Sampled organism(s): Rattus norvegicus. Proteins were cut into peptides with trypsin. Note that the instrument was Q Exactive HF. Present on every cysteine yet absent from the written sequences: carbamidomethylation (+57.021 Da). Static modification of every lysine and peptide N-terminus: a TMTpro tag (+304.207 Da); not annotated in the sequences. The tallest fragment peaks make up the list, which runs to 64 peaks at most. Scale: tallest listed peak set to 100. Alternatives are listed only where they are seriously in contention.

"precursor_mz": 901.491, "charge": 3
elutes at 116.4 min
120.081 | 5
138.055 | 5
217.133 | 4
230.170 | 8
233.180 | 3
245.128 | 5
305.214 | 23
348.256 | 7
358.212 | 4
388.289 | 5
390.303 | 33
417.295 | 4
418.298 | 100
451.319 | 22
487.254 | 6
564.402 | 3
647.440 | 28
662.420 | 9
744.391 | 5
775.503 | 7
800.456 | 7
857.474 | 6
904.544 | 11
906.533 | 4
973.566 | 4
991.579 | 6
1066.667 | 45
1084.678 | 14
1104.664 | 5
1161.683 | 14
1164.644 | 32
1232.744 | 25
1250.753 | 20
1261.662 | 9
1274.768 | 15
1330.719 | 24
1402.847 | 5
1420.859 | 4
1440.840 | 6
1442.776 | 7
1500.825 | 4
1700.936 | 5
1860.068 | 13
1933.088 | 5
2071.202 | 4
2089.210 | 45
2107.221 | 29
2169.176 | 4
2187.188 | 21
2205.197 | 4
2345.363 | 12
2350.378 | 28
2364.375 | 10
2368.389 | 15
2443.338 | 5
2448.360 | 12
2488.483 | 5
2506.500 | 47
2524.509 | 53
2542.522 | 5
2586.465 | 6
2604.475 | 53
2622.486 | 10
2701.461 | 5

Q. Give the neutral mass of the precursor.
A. 2701.451 Da, i.e. (m/z − 1.00728) × 3.

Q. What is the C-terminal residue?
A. Lysine [K].

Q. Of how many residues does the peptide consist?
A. 18 residues.

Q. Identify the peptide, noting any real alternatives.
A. IPFLESLGLPS[Phospho]PPRS[Phospho]PVK
Probability correct: 99%

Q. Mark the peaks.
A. 120.081 (imm(F)), 217.133 (internal PF-CO), 245.128 (internal PF), 305.214 (tag ion), 358.212 (internal PFL), 390.303 (a1), 418.298 (b1), 451.319 (y1), 487.254 (internal PFLE), 647.440 (y3), 662.420 (b3), 775.503 (b4), 904.544 (b5), 973.566 (b6-H2O), 991.579 (b6), 1066.667 (y7-H3PO4), 1104.664 (b7), 1161.683 (b8), 1164.644 (y7), 1274.768 (b9), 1330.719 (y9-H3PO4), 1440.840 (b11-H3PO4), 1500.825 (y11-H3PO4), 1700.936 (y13-H3PO4), 2187.188 (y17-H3PO4)

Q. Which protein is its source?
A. Isoform 3 of Electrogenic sodium bicarbonate cotransporter 1 (Slc4a4, Q9JI66-3), residues 1050 to 1067; the same sequence is also encoded elsewhere (other genes: 1).